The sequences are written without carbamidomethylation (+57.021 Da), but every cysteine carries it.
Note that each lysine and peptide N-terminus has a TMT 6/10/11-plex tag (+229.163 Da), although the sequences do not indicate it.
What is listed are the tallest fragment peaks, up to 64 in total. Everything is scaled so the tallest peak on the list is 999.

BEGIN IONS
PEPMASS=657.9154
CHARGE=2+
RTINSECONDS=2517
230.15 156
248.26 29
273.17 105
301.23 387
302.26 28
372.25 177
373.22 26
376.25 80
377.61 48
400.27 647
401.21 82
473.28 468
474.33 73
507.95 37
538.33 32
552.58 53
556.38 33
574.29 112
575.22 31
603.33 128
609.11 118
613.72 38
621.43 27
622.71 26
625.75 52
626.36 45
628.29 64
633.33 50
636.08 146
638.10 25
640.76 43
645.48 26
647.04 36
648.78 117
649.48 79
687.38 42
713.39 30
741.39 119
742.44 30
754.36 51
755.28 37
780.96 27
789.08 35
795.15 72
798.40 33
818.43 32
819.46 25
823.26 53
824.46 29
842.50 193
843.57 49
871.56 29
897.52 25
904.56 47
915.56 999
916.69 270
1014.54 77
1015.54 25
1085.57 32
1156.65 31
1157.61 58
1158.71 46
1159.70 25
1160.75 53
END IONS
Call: AVPMLTPK
P(correct): 0.99
Chemical formula: C55[13C]8H109N11[15N]2O14S; Calculated mass: 1313.8147 Da; Error: +1.2 ppm; Bonds covered: 7 of 7; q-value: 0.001; Observed mass: 1313.816 Da
Identified fragments: 376.25 = y1, 473.28 = y2, 574.29 = y3, 687.38 = y4, 818.43 = y5, 915.56 = y6, 1014.54 = y7, 301.23 = b1, 400.27 = b2, 628.29 = b4, 741.39 = b5, 842.50 = b6, 556.38 = y3-H2O, 897.52 = y6-H2O, 273.17 = a1, 372.25 = a2, 713.39 = a5, 648.78 = p-H2O^2, 401.21 = b2+i, 474.33 = y2+i, 575.22 = y3+i, 742.44 = b5+i, 843.57 = b6+i, 916.69 = y6+i, 1015.54 = y7+i

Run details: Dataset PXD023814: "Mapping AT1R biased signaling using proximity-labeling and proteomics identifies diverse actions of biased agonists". The sample is from Homo sapiens. Conditions of this sample: material: cells (streptavidin-enriched proximity-labeled proteins); genotype: doxycycline-inducible AT1R-APEX overexpression; extract: biotin-streptavidin enrichment; method: TMT multiplexed labeling, Orbitrap. Proteins were digested with trypsin. Method used for fragmentation: CID. Fragment m/z values are accurate only to about 0.5.